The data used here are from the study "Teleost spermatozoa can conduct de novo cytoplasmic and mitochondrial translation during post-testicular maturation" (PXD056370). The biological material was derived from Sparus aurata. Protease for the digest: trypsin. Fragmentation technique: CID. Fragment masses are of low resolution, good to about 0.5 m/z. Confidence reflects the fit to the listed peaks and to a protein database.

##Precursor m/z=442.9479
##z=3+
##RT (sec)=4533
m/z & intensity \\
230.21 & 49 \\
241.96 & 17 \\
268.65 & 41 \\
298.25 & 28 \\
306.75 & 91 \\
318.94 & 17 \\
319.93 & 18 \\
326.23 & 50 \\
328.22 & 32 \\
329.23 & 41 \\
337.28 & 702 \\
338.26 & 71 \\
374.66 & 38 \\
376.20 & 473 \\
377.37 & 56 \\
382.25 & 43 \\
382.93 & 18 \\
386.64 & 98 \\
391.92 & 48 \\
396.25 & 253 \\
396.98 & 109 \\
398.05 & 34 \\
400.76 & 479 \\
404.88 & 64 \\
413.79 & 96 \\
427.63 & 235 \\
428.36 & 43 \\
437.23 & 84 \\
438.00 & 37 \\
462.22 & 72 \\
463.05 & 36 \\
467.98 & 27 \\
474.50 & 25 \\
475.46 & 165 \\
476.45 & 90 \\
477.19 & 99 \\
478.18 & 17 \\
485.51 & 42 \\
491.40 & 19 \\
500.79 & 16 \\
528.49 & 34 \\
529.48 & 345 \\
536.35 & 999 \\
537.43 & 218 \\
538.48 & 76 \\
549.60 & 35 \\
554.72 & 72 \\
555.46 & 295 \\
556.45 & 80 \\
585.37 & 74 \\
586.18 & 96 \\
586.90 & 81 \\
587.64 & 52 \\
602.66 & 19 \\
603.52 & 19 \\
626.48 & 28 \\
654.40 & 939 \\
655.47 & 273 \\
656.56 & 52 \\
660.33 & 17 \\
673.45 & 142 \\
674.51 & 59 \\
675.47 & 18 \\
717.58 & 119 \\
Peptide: (+229.16)-VLIVHC(+57.02)K(+229.16), 98%
Calculated mass: 1325.8259 Da
Error: -3.0 ppm
Explained intensity: 55%
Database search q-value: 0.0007
Taxon: Sparus aurata
Measured neutral mass: 1325.822 Da
Stretches of unproven order: none
Marked peaks: 376.20 y1, 536.35 y2, 673.45 y3, 337.28 y3^2+, 386.64 y4^2+, 329.23 b1, 555.46 b3, 654.40 b4, 396.25 b5^2+, 437.23 prec-18^3+, 377.37 y1 M+1, 556.45 b3 M+1, 655.47 b4 M+1, 674.51 y3 M+1